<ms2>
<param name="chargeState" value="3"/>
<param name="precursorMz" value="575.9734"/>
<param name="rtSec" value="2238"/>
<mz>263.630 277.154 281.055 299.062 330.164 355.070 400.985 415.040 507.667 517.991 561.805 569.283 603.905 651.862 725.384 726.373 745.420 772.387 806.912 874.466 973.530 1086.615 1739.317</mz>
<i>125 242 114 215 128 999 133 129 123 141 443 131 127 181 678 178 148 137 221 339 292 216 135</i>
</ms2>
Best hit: IYFSEIVEDVIDRK
Match confidence: 90%
Calculated monoisotopic mass: 1724.8985 Da
Error: -0.1 ppm
Explained intensity: 41%
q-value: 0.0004
Protein's organism: Myxococcus xanthus
Neutral mass: 1724.898 Da
Stretches of unproven order: F3-E5, D9-K14
Assignments:
* 277.154 = b2
* 330.164 = int SEI
* 725.384 = y12^2
* 745.420 = y6
* 806.912 = y13^2
* 874.466 = y7
* 973.530 = y8
* 1086.615 = y9

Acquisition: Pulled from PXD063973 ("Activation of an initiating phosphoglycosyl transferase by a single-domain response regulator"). The material is from Myxococcus xanthus DK 1622. Sample details: strain: DK1622 background; material: cells. The proteins were cleaved with trypsin. Instrument used: Orbitrap Exploris 480. Fragmentation used: HCD.